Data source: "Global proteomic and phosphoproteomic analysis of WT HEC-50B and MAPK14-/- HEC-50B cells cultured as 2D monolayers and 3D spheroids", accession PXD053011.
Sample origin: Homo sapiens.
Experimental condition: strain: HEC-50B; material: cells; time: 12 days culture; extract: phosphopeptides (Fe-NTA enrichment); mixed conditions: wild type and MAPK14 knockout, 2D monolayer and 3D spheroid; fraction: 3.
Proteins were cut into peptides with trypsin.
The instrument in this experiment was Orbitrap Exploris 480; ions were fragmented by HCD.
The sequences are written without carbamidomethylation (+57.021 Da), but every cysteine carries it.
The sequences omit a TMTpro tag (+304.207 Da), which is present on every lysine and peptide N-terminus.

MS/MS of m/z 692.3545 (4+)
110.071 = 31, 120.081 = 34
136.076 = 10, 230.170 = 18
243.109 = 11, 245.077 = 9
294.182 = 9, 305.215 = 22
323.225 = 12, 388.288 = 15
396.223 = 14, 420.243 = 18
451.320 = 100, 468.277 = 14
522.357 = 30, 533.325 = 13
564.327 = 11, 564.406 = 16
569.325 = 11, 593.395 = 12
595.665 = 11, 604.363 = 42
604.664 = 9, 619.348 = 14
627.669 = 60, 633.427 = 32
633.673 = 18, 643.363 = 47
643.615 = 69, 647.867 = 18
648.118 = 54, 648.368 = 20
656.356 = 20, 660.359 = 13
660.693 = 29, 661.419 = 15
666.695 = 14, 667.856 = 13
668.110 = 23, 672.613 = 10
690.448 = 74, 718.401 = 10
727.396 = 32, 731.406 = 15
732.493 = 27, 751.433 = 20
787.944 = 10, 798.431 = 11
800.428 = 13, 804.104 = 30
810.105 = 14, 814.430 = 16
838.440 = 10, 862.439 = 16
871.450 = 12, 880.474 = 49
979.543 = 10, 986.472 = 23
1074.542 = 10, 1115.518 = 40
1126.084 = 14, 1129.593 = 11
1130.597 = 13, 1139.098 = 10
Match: DLAFEVPERGS(+79.97)RPAS(+79.97)PAAK
Chance of being right: 0.99
Mods: phosphorylation on S11 and phosphorylation on S15
Molecular formula: C103[13C]14H192N28[15N]4O40P2
Calculated monoisotopic mass: 2765.3800 Da
Explained intensity: 32%
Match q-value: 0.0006
Observed mass: 2765.389 Da
Residues whose order the peaks leave open: P7-S15
Annotation:
  451.320 y1
  690.448 y4
  880.474 b5
  604.363 b3
  120.081 Imm-F
  522.357 y2
  668.110 precursor-H3PO4++++ isotope
  305.215 whole tag
  751.433 b4
  420.243 b1
  667.856 precursor-H3PO4++++
  533.325 b2
  593.395 y3
  979.543 b6